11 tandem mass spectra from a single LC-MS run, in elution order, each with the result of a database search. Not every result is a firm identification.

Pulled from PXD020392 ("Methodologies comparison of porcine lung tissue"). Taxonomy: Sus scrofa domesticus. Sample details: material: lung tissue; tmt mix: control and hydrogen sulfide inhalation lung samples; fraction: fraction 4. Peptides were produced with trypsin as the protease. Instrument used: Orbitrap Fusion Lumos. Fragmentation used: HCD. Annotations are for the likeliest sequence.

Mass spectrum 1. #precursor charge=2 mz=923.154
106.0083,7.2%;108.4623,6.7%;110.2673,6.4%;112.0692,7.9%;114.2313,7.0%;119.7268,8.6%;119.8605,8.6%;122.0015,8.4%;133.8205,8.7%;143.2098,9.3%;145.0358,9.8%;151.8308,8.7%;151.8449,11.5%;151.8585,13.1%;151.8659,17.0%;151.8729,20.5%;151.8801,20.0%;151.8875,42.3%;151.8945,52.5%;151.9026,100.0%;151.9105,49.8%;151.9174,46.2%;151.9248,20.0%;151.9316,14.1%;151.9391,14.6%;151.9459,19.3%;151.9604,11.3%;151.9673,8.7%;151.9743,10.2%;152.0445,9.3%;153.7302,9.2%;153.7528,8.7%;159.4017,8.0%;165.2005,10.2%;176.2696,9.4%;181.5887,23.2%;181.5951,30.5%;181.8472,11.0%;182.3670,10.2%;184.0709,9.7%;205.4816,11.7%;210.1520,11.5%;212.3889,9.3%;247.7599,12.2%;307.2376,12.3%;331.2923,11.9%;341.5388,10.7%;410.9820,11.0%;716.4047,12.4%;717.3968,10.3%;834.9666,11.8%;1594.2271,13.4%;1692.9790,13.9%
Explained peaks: no ion series assigned
Peptide call: unknown

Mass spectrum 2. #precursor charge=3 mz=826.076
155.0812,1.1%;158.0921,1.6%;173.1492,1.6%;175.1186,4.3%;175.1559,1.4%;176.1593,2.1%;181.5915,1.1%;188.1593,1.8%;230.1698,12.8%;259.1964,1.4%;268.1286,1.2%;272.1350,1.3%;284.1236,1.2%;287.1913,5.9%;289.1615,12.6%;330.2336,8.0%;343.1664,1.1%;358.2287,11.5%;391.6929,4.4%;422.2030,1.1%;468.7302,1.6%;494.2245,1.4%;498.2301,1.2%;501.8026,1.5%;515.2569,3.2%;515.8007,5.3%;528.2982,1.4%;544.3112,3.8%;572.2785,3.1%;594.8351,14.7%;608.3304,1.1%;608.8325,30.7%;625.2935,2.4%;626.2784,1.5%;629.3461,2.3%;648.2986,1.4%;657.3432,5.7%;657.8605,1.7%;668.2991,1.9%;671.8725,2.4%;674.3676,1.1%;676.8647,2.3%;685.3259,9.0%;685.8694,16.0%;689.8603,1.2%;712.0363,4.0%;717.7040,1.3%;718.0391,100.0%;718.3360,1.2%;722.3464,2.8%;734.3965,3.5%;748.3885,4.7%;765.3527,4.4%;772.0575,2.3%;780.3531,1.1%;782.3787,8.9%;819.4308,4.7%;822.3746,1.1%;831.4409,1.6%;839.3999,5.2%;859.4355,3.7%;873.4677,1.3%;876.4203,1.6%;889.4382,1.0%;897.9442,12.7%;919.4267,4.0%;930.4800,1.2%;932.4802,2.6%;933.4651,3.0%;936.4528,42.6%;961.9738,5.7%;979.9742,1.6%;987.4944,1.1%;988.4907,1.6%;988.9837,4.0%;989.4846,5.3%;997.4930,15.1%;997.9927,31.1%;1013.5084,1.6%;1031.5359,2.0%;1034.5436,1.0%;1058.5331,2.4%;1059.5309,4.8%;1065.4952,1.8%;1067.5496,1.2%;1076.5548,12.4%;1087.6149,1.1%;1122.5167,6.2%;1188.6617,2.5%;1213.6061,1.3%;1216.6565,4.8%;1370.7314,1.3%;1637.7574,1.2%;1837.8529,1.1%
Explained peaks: y12 (936.4528), y9 (685.3259), y10 (782.3787), b1 (287.1913), y11 (839.3999), y10++ (391.6929), y10-NH3 (765.3527), y1 (175.1186), y12-NH3 (919.4267), y9-NH3 (668.2991), y12++ (468.7302), y1-NH3 (158.0921), a1 (259.1964), b6-H2O (674.3676), y9++ (343.1664), y11-NH3 (822.3746)
Peptide call: (+229.16)-GPGPGPGPGEAPGEGPPGPGGAGGGPGR
Confidence: tentative
Other possibilities: nothing close

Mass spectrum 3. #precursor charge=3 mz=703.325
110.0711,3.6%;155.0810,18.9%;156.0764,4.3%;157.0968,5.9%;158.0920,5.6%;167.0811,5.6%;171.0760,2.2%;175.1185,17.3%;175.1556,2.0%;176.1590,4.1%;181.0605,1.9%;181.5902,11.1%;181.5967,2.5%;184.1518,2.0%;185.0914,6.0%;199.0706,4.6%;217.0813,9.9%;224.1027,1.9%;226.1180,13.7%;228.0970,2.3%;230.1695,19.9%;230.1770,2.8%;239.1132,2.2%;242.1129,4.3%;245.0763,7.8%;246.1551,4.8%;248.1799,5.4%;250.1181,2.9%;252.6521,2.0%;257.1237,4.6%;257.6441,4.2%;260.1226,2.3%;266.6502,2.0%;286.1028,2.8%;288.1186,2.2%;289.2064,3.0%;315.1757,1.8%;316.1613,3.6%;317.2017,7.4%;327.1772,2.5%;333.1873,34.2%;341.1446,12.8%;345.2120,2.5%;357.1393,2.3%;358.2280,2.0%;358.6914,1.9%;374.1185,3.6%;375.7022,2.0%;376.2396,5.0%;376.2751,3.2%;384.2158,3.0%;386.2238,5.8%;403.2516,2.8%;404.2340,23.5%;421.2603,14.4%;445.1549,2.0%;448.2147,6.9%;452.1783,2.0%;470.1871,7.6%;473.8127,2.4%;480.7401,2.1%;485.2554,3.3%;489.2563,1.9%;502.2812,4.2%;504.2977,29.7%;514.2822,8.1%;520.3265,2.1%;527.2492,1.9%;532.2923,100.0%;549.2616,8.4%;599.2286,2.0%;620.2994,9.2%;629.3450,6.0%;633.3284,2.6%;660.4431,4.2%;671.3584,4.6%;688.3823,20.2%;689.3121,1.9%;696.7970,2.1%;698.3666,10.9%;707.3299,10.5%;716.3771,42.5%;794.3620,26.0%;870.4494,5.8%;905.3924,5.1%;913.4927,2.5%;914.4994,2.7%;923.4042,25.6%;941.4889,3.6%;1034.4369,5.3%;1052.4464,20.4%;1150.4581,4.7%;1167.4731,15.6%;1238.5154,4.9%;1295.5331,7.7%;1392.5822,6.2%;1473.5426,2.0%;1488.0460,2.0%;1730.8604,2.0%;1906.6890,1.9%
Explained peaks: no ion series assigned
Peptide call: no peptide assigned

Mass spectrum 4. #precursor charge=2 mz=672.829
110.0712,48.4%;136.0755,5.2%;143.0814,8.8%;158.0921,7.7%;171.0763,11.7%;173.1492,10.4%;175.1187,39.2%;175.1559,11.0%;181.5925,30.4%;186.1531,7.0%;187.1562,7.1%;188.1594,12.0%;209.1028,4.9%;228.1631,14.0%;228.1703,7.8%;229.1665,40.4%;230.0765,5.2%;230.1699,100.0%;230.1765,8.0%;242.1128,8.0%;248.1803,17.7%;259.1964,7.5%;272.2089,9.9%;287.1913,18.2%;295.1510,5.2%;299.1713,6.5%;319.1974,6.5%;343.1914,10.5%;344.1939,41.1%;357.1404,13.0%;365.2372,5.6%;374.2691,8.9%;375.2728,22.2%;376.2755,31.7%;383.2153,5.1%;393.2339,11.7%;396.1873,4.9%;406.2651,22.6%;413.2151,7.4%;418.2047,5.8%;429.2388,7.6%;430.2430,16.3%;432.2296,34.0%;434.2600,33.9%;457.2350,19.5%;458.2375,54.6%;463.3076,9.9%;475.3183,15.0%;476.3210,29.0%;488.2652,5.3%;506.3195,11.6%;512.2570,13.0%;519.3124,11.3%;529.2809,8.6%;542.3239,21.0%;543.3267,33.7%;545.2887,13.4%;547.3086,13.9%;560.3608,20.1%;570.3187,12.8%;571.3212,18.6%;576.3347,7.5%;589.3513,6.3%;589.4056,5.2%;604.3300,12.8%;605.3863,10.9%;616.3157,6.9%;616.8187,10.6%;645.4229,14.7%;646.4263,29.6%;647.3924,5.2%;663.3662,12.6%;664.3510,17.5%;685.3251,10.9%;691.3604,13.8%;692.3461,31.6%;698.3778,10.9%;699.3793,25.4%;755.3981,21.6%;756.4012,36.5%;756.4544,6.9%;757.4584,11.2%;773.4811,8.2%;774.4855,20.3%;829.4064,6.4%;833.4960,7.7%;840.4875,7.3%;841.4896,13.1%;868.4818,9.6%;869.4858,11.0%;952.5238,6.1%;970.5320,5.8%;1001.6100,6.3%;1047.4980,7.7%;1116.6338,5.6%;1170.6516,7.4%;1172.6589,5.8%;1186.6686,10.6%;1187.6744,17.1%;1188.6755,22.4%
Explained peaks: no ion series assigned
Peptide call: not identified
Several fragments fit a peptide of similar m/z: (+229.16)-SDPYHATTGPLSPSK(+229.16), charge 3, m/z 672.70; its peaks: y1 (376.2755), b2 (432.2296), y2 (463.3076), b3 (529.2809), y3 (560.3608), y4 (647.3924), b4 (692.3461), b5 (829.4064)

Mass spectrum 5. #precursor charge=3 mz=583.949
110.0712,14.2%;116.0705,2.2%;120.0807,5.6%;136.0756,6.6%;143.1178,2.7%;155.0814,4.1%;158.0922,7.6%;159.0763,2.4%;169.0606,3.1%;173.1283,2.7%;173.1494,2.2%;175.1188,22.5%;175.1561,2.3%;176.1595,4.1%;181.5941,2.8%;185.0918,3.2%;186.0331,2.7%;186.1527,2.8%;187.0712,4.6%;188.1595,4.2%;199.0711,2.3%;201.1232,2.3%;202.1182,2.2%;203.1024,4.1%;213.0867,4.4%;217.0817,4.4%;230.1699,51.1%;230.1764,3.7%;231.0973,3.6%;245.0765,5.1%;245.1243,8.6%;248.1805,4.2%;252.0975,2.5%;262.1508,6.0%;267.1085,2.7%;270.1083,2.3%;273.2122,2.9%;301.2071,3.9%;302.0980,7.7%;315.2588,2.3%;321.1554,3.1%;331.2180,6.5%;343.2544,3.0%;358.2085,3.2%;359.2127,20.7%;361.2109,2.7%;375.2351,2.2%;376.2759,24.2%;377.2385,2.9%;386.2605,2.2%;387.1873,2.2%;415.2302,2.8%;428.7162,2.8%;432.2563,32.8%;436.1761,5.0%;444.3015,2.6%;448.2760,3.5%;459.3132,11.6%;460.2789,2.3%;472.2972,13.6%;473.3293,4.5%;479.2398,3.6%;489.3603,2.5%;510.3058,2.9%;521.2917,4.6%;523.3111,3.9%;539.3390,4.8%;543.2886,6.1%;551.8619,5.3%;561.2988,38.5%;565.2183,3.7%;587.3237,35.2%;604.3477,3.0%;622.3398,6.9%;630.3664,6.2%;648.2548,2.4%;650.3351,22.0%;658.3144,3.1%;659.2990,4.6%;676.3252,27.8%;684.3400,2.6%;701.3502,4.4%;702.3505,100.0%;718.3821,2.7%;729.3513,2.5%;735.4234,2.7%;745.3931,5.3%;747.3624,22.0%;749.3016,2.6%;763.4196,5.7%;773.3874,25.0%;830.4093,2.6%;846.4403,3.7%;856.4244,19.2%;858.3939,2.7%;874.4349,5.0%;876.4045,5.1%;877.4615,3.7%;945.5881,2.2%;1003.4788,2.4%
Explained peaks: no ion series assigned
Peptide call: no reliable match

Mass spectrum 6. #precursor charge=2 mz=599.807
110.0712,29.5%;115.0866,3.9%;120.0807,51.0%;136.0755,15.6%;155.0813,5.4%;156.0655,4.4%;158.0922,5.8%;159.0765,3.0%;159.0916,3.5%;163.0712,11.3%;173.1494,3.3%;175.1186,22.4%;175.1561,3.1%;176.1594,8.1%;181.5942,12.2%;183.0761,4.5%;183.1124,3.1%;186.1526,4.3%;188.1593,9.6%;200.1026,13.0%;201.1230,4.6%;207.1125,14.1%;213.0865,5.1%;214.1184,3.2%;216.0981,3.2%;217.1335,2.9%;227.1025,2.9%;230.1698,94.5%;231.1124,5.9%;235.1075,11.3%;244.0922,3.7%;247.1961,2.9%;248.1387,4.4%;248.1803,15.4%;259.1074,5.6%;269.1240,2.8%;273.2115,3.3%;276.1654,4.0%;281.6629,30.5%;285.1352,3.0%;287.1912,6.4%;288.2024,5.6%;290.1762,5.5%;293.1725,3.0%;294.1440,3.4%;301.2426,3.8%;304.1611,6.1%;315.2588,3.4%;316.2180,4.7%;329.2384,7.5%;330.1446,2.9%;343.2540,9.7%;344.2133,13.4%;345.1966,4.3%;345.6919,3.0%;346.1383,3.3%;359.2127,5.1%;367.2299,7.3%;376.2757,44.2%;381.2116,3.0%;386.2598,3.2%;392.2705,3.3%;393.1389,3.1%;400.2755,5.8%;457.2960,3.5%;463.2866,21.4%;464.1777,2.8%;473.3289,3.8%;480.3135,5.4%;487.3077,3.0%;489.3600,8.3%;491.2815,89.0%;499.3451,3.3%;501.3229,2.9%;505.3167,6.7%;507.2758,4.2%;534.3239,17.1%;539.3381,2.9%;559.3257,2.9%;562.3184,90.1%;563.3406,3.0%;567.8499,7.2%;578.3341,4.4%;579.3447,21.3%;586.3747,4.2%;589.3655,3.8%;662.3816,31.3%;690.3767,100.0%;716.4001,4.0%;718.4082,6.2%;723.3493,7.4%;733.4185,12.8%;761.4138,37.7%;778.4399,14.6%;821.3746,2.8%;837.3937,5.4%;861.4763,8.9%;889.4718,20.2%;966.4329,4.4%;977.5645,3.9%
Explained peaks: b5 (690.3767), whole tag (230.1698), b4 (562.3184), b3 (491.2815), imm F (120.0807), b6 (761.4138), a5 (662.3816), a3 (463.2866), b7 (889.4718), a4 (534.3239), b2 (344.2133), a6 (733.4185), y2 (163.0712), a7 (861.4763), b1 (287.1912), y8-H2O (837.3937), a2 (316.2180)
Peptide call: (+229.16)-GGFAQAQFSG
Confidence: fairly confident
Other possibilities: nothing close
Chemical formula: C51[13C]4H80N13[15N]O16
Explained intensity: 52%
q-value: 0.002

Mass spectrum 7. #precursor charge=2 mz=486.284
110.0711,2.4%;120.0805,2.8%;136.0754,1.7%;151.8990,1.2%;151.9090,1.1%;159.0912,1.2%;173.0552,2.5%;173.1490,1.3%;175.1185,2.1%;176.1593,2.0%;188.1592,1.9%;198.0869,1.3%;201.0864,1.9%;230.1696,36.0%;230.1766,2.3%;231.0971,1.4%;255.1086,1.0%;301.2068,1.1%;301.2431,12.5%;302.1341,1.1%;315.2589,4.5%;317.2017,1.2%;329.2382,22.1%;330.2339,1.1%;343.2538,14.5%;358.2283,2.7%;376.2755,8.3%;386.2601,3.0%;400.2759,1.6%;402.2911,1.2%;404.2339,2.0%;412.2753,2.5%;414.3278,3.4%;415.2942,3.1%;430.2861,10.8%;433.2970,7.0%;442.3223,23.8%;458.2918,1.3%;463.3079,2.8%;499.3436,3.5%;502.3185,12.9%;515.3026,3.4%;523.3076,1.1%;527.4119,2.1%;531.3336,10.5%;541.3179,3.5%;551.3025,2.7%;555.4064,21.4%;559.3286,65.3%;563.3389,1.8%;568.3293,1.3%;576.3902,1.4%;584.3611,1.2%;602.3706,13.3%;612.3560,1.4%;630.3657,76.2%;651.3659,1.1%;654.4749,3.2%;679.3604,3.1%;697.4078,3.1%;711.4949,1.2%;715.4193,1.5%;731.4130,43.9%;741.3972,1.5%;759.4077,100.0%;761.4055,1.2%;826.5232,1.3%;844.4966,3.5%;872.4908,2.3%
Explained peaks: no ion series assigned
Peptide call: unassigned

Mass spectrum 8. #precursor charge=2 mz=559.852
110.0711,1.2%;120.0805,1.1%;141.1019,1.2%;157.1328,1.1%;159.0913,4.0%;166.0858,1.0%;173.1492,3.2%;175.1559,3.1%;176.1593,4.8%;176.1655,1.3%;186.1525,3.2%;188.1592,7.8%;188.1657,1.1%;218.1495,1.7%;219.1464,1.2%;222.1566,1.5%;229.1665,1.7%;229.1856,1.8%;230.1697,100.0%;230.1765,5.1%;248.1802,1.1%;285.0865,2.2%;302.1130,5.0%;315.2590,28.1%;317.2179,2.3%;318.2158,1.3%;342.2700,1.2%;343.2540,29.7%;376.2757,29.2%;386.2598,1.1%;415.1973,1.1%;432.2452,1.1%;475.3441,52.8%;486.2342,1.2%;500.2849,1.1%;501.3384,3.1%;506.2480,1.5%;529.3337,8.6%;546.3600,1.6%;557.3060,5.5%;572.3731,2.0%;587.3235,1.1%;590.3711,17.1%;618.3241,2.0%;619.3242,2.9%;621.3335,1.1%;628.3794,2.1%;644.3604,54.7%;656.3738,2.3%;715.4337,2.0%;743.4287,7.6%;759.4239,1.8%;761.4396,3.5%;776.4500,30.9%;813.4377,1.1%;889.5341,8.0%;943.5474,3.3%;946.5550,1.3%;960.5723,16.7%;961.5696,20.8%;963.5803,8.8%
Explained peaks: no ion series assigned
Peptide call: not identified

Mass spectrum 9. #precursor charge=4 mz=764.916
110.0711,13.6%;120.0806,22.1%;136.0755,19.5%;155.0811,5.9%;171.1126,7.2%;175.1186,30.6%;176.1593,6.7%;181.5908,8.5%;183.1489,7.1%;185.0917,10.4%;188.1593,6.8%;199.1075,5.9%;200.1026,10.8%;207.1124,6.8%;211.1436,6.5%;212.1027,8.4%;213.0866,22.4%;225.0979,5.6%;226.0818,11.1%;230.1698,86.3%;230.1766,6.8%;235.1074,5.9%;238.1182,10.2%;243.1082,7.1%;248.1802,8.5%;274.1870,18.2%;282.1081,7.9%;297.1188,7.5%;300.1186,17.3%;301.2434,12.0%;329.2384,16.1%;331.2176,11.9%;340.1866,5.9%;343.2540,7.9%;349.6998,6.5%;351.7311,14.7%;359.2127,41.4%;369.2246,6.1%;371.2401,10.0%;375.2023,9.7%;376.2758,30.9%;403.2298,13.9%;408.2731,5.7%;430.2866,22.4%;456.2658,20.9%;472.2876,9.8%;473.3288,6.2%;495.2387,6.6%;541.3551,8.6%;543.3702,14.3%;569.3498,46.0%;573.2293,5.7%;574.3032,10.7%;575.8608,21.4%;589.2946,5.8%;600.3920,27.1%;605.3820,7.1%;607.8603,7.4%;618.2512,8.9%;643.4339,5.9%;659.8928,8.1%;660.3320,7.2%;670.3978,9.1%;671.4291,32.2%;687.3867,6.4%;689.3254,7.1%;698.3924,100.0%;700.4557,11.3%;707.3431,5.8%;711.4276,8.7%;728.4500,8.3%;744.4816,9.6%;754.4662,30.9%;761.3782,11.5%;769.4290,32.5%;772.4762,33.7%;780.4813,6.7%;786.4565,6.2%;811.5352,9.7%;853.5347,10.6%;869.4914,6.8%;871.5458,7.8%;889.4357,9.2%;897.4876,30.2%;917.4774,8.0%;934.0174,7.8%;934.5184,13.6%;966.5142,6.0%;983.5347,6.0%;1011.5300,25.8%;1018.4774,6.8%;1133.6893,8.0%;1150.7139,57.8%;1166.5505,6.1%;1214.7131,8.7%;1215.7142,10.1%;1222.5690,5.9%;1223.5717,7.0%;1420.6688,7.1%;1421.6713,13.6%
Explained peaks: no ion series assigned
Peptide call: no confident match
Several fragments fit a peptide of similar m/z: (+229.16)-EPLEAQNIPDSFGNVPLEM(+15.99)K(+229.16)PVR, charge 4, m/z 764.42; its peaks: y1 (175.1186), y2 (274.1870), y3 (371.2401), b2 (456.2658), b3 (569.3498), b4 (698.3924), b5 (769.4290), b6 (897.4876), b7 (1011.5300), y8 (1214.7131)

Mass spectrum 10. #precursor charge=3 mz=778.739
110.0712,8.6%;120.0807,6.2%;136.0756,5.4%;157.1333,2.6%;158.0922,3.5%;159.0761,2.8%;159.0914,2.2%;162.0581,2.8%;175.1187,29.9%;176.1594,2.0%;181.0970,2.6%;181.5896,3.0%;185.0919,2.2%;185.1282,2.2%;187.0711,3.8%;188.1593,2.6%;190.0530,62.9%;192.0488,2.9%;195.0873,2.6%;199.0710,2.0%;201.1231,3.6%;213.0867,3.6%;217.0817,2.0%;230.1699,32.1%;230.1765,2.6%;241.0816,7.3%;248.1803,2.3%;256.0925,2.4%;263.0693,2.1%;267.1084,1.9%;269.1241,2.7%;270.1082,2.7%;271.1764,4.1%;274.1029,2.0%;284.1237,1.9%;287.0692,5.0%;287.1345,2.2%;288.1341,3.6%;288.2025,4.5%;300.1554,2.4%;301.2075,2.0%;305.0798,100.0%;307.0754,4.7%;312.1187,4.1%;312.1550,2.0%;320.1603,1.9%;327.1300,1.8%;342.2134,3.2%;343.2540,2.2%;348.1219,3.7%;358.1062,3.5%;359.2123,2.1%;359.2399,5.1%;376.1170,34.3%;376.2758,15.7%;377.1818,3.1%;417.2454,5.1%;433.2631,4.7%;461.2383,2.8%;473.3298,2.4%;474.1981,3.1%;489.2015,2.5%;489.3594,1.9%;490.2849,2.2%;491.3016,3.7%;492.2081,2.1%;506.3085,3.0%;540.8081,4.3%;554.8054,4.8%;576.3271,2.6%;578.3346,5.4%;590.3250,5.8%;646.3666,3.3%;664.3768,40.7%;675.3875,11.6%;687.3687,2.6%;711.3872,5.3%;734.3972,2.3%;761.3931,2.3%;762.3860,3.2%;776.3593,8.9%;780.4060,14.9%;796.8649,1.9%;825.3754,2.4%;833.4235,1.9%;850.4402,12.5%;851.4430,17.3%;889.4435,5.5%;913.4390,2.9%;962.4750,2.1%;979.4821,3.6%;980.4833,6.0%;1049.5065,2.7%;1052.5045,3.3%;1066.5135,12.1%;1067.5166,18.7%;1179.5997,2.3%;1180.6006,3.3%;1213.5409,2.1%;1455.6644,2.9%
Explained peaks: whole tag (230.1699), y1 (175.1187), imm F (120.0807), b6++ (590.3250), imm Y (136.0756), b8++ (711.3872), y3 (417.2454), b5++ (554.8054), b3++ (433.2631), y1-NH3 (158.0922), y7 (913.4390), y2-NH3 (287.1345), b4++ (490.2849)
Peptide call: (+229.16)-YK(+229.16)DNEAIEFSFDLER
Confidence: leaning
Other possibilities: nothing close

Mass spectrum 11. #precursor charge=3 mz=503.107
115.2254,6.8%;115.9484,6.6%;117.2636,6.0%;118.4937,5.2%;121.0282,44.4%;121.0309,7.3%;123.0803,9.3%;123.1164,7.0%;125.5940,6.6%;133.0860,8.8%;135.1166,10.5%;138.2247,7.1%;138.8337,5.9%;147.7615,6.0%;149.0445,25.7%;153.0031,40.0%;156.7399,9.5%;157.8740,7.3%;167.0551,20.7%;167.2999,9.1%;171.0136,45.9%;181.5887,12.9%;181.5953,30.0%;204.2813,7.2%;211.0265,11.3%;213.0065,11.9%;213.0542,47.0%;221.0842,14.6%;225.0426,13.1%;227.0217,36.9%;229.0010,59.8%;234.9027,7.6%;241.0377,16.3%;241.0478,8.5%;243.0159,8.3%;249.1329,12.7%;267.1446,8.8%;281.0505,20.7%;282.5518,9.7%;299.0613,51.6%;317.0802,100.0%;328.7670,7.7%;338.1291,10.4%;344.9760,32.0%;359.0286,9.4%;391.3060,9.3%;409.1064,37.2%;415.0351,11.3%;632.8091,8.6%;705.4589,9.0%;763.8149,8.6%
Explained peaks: no ion series assigned
Peptide call: no confident match